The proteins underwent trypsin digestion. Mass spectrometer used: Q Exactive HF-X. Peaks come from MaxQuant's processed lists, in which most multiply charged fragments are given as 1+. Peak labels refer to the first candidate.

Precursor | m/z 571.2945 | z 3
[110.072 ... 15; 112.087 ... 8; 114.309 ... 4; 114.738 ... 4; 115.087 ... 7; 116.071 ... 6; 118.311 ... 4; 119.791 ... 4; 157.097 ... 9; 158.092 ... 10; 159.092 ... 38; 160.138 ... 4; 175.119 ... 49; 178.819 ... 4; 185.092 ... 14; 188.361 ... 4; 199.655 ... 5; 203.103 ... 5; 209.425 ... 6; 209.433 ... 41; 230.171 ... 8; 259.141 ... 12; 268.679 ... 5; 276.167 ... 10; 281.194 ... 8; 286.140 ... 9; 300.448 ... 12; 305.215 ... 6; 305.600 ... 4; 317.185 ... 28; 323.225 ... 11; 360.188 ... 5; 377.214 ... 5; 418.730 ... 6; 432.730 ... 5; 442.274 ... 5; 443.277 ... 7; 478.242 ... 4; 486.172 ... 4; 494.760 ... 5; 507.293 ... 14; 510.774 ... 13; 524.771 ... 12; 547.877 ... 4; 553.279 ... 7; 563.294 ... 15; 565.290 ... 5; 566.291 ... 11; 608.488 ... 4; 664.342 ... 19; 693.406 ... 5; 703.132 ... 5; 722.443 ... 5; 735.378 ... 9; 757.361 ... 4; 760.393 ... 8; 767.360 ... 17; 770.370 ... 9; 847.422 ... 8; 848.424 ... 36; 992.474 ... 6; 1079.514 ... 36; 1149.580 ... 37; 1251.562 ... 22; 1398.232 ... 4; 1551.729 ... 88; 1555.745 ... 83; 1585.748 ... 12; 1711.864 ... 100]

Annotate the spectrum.
| m/z | ion |
|---|---|
| 175.119 | y1 |
| 276.167 | y2 |
| 377.214 | y3 |
| 563.294 | y4 |
| 664.342 | y5 |
| 735.378 | y6 |
| 848.424 | y7 |
| 992.474 | y9 |
| 1079.514 | y10 |
| 1251.562 | y12 |
| 317.185 | b3^2+ |
| 432.730 | b6^2+ |
| 524.771 | b8^2+ |
| 1149.580 | b9 |
| 158.092 | y1-17 |
| 259.141 | y2-17 |
| 360.188 | y3-17 |
| 760.393 | b5-17 |
| 847.422 | b6-17 |
| 566.291 | b9-18^2+ |
| 565.290 | p-18^3+ |
| 1711.864 | p |
| 286.140 | int(P(+15.99)AT) |
| 112.087 | imm R-17 |
| 159.092 | imm W |
| 305.215 | cleaved tag |

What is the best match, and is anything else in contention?
(+304.21)-RGDSGSP(+15.99)ATWTTR (probable)

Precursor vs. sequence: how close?
Expected m/z 571.2943; deviation +0.4 ppm.

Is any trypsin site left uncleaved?
The chain stayed uncut after R1, which makes 1.

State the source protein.
Collagen alpha-3(IV) chain (COL4A3, Q01955), residues 1432 to 1444.

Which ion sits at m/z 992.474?
The peak at m/z 992.474 is assigned to y9, which represents the last 9 residues (GSPATWTTR), charge 1+.